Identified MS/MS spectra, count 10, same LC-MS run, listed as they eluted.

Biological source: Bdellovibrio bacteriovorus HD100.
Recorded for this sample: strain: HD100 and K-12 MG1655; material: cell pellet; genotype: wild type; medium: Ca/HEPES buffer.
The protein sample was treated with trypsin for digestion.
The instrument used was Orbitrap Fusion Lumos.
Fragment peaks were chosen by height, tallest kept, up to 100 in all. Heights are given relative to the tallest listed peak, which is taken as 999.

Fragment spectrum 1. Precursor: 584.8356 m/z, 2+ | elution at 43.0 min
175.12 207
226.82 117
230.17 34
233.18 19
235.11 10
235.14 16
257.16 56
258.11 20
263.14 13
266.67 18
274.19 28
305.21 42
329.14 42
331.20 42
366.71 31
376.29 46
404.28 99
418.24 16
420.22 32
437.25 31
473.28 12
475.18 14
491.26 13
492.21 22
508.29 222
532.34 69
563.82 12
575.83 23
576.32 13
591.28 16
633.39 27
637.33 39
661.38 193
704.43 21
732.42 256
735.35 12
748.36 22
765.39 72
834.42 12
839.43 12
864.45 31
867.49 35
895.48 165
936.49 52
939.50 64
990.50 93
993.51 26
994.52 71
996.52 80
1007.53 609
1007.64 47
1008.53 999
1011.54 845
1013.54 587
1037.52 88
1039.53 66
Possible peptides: {"[+304.2071]-VQEAYVR": "99%"}
PTMs: a TMTpro tag on the N-terminus
Elemental formula: C46[13C]7H86N12[15N]2O15
Bond coverage: 6 of 6
Precursor neutral mass: 1167.657 Da
Ions assigned:
| m/z | ion |
|---|---|
| 175.12 | y(1) |
| 274.19 | y(2) |
| 437.25 | y(3) |
| 508.29 | y(4) |
| 637.33 | y(5) |
| 765.39 | y(6) |
| 404.28 | b(1) |
| 532.34 | b(2) |
| 661.38 | b(3) |
| 732.42 | b(4) |
| 895.48 | b(5) |
| 257.16 | y(2)-NH3 |
| 420.22 | y(3)-NH3 |
| 491.26 | y(4)-NH3 |
| 748.36 | y(6)-NH3 |
| 376.29 | a(1) |
| 633.39 | a(3) |
| 704.43 | a(4) |
| 867.49 | a(5) |
| 575.83 | precursor-H2O++ |
| 576.32 | precursor-NH3++ |
| 329.14 | internal QEA |
| 492.21 | internal QEAY |
| 305.21 | whole tag |

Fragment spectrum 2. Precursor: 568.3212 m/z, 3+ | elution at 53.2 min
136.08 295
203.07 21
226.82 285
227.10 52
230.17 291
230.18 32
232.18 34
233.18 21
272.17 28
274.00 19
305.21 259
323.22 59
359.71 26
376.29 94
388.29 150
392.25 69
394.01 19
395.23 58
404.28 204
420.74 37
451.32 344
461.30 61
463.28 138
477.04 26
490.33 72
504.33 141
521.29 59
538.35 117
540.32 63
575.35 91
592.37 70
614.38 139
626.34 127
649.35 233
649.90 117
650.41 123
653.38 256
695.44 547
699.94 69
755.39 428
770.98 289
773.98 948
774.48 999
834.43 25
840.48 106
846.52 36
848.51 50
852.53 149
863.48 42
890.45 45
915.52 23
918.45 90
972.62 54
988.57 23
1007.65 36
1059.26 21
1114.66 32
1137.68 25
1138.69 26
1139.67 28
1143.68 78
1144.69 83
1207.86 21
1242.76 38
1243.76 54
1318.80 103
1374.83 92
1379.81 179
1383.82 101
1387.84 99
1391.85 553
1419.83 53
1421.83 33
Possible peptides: {"[+304.2071]-SEQLTPEYK[+304.2071]": "90%"}
PTMs: a TMTpro tag on the N-terminus and a TMTpro tag on K9
Elemental formula: C64[13C]14H125N13[15N]4O24
Bond coverage: 6 of 8
Precursor neutral mass: 1701.942 Da
Ions assigned:
| m/z | ion |
|---|---|
| 451.32 | y(1) |
| 614.38 | y(2) |
| 840.48 | y(4) |
| 420.74 | y(4)++ |
| 392.25 | b(1) |
| 521.29 | b(2) |
| 649.35 | b(3) |
| 863.48 | b(5) |
| 136.08 | Y immonium |
| 305.21 | whole tag |

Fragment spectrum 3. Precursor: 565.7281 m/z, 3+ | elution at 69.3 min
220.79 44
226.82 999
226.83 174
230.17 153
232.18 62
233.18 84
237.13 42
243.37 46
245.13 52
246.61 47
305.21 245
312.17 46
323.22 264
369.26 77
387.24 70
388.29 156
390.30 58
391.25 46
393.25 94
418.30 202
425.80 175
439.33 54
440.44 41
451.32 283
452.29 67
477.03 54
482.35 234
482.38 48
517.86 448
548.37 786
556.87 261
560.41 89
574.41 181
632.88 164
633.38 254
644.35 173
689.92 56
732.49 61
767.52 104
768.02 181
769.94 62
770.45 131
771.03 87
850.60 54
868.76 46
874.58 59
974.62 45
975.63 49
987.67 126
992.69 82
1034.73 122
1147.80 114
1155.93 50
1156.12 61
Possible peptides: {"[+304.2071]-K[+304.2071]LLAIPK[+304.2071]": "98%"}
PTMs: a TMTpro tag on the N-terminus, a TMTpro tag on K1 and a TMTpro tag on K7
Elemental formula: C62[13C]21H146N12[15N]6O17
Bond coverage: 6 of 6
Precursor neutral mass: 1694.162 Da
Ions assigned:
| m/z | ion |
|---|---|
| 451.32 | y(1) |
| 548.37 | y(2) |
| 732.49 | y(4) |
| 369.26 | b(1)++ |
| 850.60 | b(2) |
| 425.80 | b(2)++ |
| 482.35 | b(3)++ |
| 1034.73 | b(4) |
| 517.86 | b(4)++ |
| 1147.80 | b(5) |
| 574.41 | b(5)++ |
| 305.21 | whole tag |

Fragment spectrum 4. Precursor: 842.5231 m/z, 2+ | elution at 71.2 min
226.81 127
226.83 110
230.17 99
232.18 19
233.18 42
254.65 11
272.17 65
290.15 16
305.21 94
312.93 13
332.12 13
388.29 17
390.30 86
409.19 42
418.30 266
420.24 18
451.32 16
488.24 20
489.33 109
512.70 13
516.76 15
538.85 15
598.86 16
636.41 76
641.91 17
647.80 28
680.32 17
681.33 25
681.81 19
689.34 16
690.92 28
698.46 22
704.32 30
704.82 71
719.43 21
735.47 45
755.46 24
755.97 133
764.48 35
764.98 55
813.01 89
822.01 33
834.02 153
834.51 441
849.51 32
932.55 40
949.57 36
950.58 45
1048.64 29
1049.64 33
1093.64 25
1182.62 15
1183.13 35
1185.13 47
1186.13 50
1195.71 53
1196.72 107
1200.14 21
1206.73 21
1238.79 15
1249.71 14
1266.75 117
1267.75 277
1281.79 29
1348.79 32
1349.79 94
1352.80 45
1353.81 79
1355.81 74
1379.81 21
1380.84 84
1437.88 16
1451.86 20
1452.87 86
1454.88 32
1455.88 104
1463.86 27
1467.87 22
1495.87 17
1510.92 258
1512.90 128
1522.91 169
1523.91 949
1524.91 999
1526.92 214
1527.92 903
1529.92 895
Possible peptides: {"[+304.2071]-LAFVNK[+304.2071]LDR": "90%"}
PTMs: a TMTpro tag on the N-terminus and a TMTpro tag on K6
Elemental formula: C65[13C]14H132N16[15N]4O19
Bond coverage: 7 of 8
Precursor neutral mass: 1683.032 Da
Ions assigned:
| m/z | ion |
|---|---|
| 290.15 | y(2) |
| 949.57 | y(5) |
| 1048.64 | y(6) |
| 1195.71 | y(7) |
| 1266.75 | y(8) |
| 418.30 | b(1) |
| 489.33 | b(2) |
| 636.41 | b(3) |
| 735.47 | b(4) |
| 849.51 | b(5) |
| 755.46 | b(8)++ |
| 932.55 | y(5)-NH3 |
| 1249.71 | y(8)-NH3 |
| 390.30 | a(1) |
| 834.02 | precursor-NH3++ |
| 305.21 | whole tag |
| 1049.64 | y(6) iso1 |

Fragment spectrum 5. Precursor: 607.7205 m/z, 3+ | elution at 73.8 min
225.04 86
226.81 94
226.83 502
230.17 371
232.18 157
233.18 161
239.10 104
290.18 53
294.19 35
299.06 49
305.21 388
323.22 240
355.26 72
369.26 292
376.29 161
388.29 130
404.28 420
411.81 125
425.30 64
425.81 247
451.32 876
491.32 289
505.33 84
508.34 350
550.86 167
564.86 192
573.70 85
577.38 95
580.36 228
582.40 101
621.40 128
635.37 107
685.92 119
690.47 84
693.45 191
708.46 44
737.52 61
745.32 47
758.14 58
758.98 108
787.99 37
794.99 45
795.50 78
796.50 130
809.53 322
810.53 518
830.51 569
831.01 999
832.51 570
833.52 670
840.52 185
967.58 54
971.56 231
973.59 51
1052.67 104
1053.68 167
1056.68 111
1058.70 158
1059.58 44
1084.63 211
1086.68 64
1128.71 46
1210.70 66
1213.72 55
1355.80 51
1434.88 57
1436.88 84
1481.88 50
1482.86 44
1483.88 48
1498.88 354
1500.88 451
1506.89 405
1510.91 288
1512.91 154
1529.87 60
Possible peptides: {"[+304.2071]-K[+304.2071]IMFLEK[+304.2071]": "99%"}
PTMs: a TMTpro tag on the N-terminus, a TMTpro tag on K1 and a TMTpro tag on K7
Elemental formula: C67[13C]21H148N12[15N]6O19S
Bond coverage: 6 of 6
Precursor neutral mass: 1820.140 Da
Ions assigned:
| m/z | ion |
|---|---|
| 451.32 | y(1) |
| 580.36 | y(2) |
| 693.45 | y(3) |
| 840.52 | y(4) |
| 971.56 | y(5) |
| 1084.63 | y(6) |
| 737.52 | b(1) |
| 369.26 | b(1)++ |
| 425.81 | b(2)++ |
| 491.32 | b(3)++ |
| 1128.71 | b(4) |
| 564.86 | b(4)++ |
| 621.40 | b(5)++ |
| 685.92 | b(6)++ |
| 305.21 | whole tag |

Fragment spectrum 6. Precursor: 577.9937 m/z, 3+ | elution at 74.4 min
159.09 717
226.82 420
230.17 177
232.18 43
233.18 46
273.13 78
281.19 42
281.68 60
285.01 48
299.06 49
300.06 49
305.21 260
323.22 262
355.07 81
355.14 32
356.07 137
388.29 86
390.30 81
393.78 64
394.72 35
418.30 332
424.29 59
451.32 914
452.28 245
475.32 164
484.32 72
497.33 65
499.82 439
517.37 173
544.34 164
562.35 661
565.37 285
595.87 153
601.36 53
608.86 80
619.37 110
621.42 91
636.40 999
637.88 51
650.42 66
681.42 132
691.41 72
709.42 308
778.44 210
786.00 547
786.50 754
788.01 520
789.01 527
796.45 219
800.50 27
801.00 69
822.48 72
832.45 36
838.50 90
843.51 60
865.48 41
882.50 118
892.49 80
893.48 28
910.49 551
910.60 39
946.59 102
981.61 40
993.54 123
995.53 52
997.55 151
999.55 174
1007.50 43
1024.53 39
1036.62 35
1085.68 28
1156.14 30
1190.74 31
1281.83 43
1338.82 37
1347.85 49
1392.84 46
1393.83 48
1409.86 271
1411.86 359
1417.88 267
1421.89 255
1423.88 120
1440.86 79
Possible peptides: {"[+304.2071]-LGSFSNWGQK[+304.2071]": "99%"}
PTMs: a TMTpro tag on the N-terminus and a TMTpro tag on K10
Elemental formula: C67[13C]14H124N16[15N]4O21
Bond coverage: 8 of 9
Precursor neutral mass: 1730.959 Da
Ions assigned:
| m/z | ion |
|---|---|
| 451.32 | y(1) |
| 636.40 | y(3) |
| 822.48 | y(4) |
| 418.30 | b(1) |
| 475.32 | b(2) |
| 562.35 | b(3) |
| 709.42 | b(4) |
| 796.45 | b(5) |
| 910.49 | b(6) |
| 281.68 | y(2)-NH3++ |
| 619.37 | y(3)-NH3 |
| 544.34 | b(3)-H2O |
| 691.41 | b(4)-H2O |
| 778.44 | b(5)-H2O |
| 892.49 | b(6)-H2O |
| 390.30 | a(1) |
| 681.42 | a(4) |
| 882.50 | a(6) |
| 159.09 | W immonium |
| 305.21 | whole tag |

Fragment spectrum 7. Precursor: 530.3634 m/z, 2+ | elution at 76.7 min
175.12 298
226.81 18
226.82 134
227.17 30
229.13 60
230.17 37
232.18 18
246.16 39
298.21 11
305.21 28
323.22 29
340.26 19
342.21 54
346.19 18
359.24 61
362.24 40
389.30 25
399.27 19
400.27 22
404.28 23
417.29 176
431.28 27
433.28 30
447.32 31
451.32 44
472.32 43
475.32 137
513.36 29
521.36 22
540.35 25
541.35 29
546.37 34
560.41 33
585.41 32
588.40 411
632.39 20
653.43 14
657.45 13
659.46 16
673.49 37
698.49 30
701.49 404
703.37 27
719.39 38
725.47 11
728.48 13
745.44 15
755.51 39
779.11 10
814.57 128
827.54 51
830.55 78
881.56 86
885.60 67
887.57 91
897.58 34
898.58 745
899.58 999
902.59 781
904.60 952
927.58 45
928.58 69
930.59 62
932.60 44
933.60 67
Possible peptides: {"[+304.2071]-GLLILAR": "95%"}
PTMs: a TMTpro tag on the N-terminus
Elemental formula: C43[13C]7H91N11[15N]2O11
Bond coverage: 6 of 6
Precursor neutral mass: 1058.712 Da
Ions assigned:
| m/z | ion |
|---|---|
| 175.12 | y(1) |
| 246.16 | y(2) |
| 359.24 | y(3) |
| 472.32 | y(4) |
| 585.41 | y(5) |
| 698.49 | y(6) |
| 362.24 | b(1) |
| 475.32 | b(2) |
| 588.40 | b(3) |
| 701.49 | b(4) |
| 814.57 | b(5) |
| 885.60 | b(6) |
| 229.13 | y(2)-NH3 |
| 342.21 | y(3)-NH3 |
| 447.32 | a(2) |
| 560.41 | a(3) |
| 673.49 | a(4) |
| 521.36 | precursor-H2O++ |
| 298.21 | internal ILA |
| 340.26 | internal LLI |
| 305.21 | whole tag |

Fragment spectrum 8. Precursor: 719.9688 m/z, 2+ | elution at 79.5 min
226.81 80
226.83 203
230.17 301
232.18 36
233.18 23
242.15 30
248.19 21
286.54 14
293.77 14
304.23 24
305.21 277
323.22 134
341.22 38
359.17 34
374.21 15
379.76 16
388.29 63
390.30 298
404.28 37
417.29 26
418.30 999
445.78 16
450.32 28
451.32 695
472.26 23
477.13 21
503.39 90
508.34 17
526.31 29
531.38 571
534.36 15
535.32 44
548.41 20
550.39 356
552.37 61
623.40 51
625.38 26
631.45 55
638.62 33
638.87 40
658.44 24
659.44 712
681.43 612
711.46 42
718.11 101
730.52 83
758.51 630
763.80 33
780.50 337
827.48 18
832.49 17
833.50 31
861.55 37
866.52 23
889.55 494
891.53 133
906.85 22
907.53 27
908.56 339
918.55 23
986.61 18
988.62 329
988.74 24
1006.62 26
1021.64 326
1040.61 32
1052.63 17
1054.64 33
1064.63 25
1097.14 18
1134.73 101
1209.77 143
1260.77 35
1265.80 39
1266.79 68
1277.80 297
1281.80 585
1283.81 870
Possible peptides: {"[+304.2071]-LIQVMVK[+304.2071]": "99%"}
PTMs: a TMTpro tag on the N-terminus and a TMTpro tag on K7
Elemental formula: C54[13C]14H121N11[15N]4O15S
Bond coverage: 6 of 6
Precursor neutral mass: 1437.923 Da
Ions assigned:
| m/z | ion |
|---|---|
| 451.32 | y(1) |
| 550.39 | y(2) |
| 681.43 | y(3) |
| 780.50 | y(4) |
| 908.56 | y(5) |
| 1021.64 | y(6) |
| 418.30 | b(1) |
| 531.38 | b(2) |
| 659.44 | b(3) |
| 758.51 | b(4) |
| 889.55 | b(5) |
| 988.62 | b(6) |
| 891.53 | y(5)-NH3 |
| 390.30 | a(1) |
| 503.39 | a(2) |
| 631.45 | a(3) |
| 730.52 | a(4) |
| 861.55 | a(5) |
| 711.46 | precursor-NH3++ |
| 242.15 | internal IQ |
| 341.22 | internal IQV |
| 359.17 | internal QVM |
| 472.26 | internal IQVM |
| 305.21 | whole tag |

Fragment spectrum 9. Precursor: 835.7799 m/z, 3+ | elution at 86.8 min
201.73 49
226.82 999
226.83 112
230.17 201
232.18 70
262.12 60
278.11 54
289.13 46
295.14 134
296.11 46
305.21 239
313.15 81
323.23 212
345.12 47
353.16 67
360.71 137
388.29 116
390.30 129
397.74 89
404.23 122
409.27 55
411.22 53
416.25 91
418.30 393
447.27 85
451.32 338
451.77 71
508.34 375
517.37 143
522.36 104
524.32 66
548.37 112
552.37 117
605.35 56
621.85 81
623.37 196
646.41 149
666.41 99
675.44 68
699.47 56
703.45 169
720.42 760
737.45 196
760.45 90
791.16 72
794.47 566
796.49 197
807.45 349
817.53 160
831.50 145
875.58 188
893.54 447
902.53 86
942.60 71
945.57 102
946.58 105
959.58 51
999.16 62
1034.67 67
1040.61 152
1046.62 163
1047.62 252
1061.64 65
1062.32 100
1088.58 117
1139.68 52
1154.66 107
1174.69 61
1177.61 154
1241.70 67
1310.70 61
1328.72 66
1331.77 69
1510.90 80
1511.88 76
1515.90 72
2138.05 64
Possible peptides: {"[+304.2071]-ITFAGVFNSSPSWSPDGK[+304.2071]": "99%"}
PTMs: a TMTpro tag on the N-terminus and a TMTpro tag on K18
Elemental formula: C103[13C]14H175N23[15N]4O33
Bond coverage: 13 of 17
Precursor neutral mass: 2504.318 Da
Ions assigned:
| m/z | ion |
|---|---|
| 451.32 | y(1) |
| 508.34 | y(2) |
| 623.37 | y(3) |
| 720.42 | y(4) |
| 360.71 | y(4)++ |
| 807.45 | y(5) |
| 404.23 | y(5)++ |
| 1177.61 | y(8) |
| 418.30 | b(1) |
| 666.41 | b(3) |
| 737.45 | b(4) |
| 794.47 | b(5) |
| 893.54 | b(6) |
| 1040.61 | b(7) |
| 1154.66 | b(8) |
| 1328.72 | b(10) |
| 1310.70 | b(10)-H2O |
| 390.30 | a(1) |
| 262.12 | internal FN |
| 305.21 | whole tag |

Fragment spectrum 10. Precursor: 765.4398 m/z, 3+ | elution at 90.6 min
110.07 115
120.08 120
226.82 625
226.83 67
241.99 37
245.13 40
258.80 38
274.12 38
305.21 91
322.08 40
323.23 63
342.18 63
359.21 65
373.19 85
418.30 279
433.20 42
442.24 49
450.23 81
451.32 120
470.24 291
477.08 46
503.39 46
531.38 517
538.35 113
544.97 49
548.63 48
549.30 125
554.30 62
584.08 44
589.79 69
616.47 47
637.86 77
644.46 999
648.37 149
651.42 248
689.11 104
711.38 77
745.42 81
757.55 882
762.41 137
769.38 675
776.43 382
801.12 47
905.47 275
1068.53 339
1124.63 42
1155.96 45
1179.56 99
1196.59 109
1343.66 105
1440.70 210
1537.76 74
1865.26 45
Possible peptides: {"[+304.2071]-LIIIPPFQYEGAVVSSTR": "99%"}
PTMs: a TMTpro tag on the N-terminus
Elemental formula: C101[13C]7H173N23[15N]2O29
Bond coverage: 13 of 17
Precursor neutral mass: 2293.298 Da
Ions assigned:
| m/z | ion |
|---|---|
| 450.23 | y(4) |
| 549.30 | y(5) |
| 648.37 | y(6) |
| 776.43 | y(8) |
| 905.47 | y(9) |
| 1068.53 | y(10) |
| 1196.59 | y(11) |
| 1343.66 | y(12) |
| 1440.70 | y(13) |
| 1537.76 | y(14) |
| 769.38 | y(14)++ |
| 418.30 | b(1) |
| 531.38 | b(2) |
| 644.46 | b(3) |
| 757.55 | b(4) |
| 433.20 | y(4)-NH3 |
| 1179.56 | y(11)-NH3 |
| 589.79 | y(11)-H2O++ |
| 503.39 | a(2) |
| 616.47 | a(3) |
| 245.13 | internal PF |
| 342.18 | internal PPF |
| 373.19 | internal PFQ |
| 470.24 | internal PPFQ |
| 120.08 | F immonium |
| 305.21 | whole tag |